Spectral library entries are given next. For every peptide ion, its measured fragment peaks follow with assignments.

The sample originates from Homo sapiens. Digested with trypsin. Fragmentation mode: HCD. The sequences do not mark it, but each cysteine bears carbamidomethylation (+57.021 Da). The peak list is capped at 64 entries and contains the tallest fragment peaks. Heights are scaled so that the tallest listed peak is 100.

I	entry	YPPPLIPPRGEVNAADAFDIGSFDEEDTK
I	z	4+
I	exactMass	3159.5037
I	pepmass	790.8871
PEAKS
120.082 ; intensité 100.0 immonium F
126.056 ; intensité 8.8
129.103 ; intensité 19.1 y1-18
130.087 ; intensité 10.1 y1-17
136.077 ; intensité 45.0 immonium Y
147.114 ; intensité 12.2 y1
183.150 ; intensité 10.0 PL-28 internal
187.073 ; intensité 7.6 GE internal
191.119 ; intensité 10.4 AF-28 internal
195.114 ; intensité 7.7 PP internal
201.125 ; intensité 22.7
207.114 ; intensité 12.3
211.145 ; intensité 18.3 PL internal
219.114 ; intensité 7.6 AF internal
230.151 ; intensité 10.8 y2-18
233.130 ; intensité 51.4 a2
245.078 ; intensité 9.8 DE internal
248.162 ; intensité 50.8 y2
261.125 ; intensité 33.7 b2
263.104 ; intensité 28.9 FD internal
308.199 ; intensité 23.1 PPL internal
334.142 ; intensité 10.4 DAF internal
358.178 ; intensité 8.6 b3
363.190 ; intensité 22.4 y3
377.258 ; intensité 9.3
393.288 ; intensité 25.6
405.252 ; intensité 32.4 PPPL internal
421.284 ; intensité 44.4 PPLI internal
474.223 ; intensité 9.8 y4-18
490.342 ; intensité 12.9
492.233 ; intensité 21.1 y4
518.337 ; intensité 32.8 PPPLI internal
568.316 ; intensité 10.9 b5
585.839 ; intensité 8.8
603.266 ; intensité 12.1 y5-18
621.276 ; intensité 30.3 y5
621.362 ; intensité 9.1
653.411 ; intensité 13.5 a6
656.878 ; intensité 8.5
681.401 ; intensité 48.5 b6
714.390 ; intensité 44.0
736.304 ; intensité 53.2 y6
749.910 ; intensité 10.9
750.401 ; intensité 18.0
751.413 ; intensité 18.2 b14(2+)
762.917 ; intensité 11.2
821.432 ; intensité 9.4
844.450 ; intensité 20.1 b16(2+)
879.969 ; intensité 13.9 b17(2+)
880.961 ; intensité 35.2
883.373 ; intensité 30.7 y7
892.468 ; intensité 10.1
929.483 ; intensité 8.9
970.406 ; intensité 33.4 y8
1007.497 ; intensité 49.6
1009.409 ; intensité 24.1 y9-18
1011.017 ; intensité 12.6 b19(2+)
1027.427 ; intensité 92.4 y9
1078.533 ; intensité 15.6
1140.512 ; intensité 8.0 y10
1340.632 ; intensité 42.6
1427.773 ; intensité 15.1
1498.811 ; intensité 7.2
1760.908 ; intensité 8.1
Estimated probability: 99%

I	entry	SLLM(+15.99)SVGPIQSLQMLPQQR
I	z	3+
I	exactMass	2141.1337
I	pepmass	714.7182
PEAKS
159.113 ; intensité 6.2
173.128 ; intensité 13.3 a2
175.119 ; intensité 13.0 y1
183.150 ; intensité 7.0 PI-28 internal
198.087 ; intensité 3.6
201.123 ; intensité 15.7 b2
211.144 ; intensité 6.9 PI internal
233.129 ; intensité 3.5
242.150 ; intensité 2.9 IQ internal
261.124 ; intensité 6.1
264.648 ; intensité 16.6 y4(2+)
270.181 ; intensité 11.4
286.151 ; intensité 31.4 y2-17
314.207 ; intensité 8.3 b3
333.192 ; intensité 22.7
334.699 ; intensité 15.8
339.205 ; intensité 3.0 PIQ internal
383.265 ; intensité 17.1
391.240 ; intensité 2.8
396.222 ; intensité 3.2 GPIQ internal
416.253 ; intensité 19.5
446.279 ; intensité 9.3
457.243 ; intensité 3.1 QSLQ internal
461.241 ; intensité 14.5 b4
465.246 ; intensité 6.9
482.300 ; intensité 6.6
528.289 ; intensité 100.0 y4
530.284 ; intensité 3.6
556.296 ; intensité 3.4
559.361 ; intensité 3.9
569.346 ; intensité 2.9
571.324 ; intensité 4.1
571.383 ; intensité 10.0
629.335 ; intensité 14.0 b6-18
641.374 ; intensité 30.3 y5
647.344 ; intensité 11.7 b6
657.342 ; intensité 14.6
672.445 ; intensité 20.2
680.340 ; intensité 3.7
692.287 ; intensité 13.2
692.797 ; intensité 2.8
696.277 ; intensité 18.9
704.368 ; intensité 6.6 b7
704.794 ; intensité 6.6
705.282 ; intensité 58.9
724.403 ; intensité 8.3
748.400 ; intensité 3.9 y13(2+)
772.411 ; intensité 39.9 y6
781.470 ; intensité 32.3
783.463 ; intensité 2.8
807.429 ; intensité 3.0
831.498 ; intensité 38.9
863.026 ; intensité 39.4
883.447 ; intensité 3.8 y7-17
894.554 ; intensité 15.6
900.471 ; intensité 51.5 y7
910.317 ; intensité 7.5
914.502 ; intensité 8.2 b9
1013.557 ; intensité 8.7 y8
1043.547 ; intensité 2.8
1100.586 ; intensité 12.4 y9
1106.414 ; intensité 8.0
1111.584 ; intensité 6.4 b11-18
1279.507 ; intensité 6.0
Estimated probability: 99%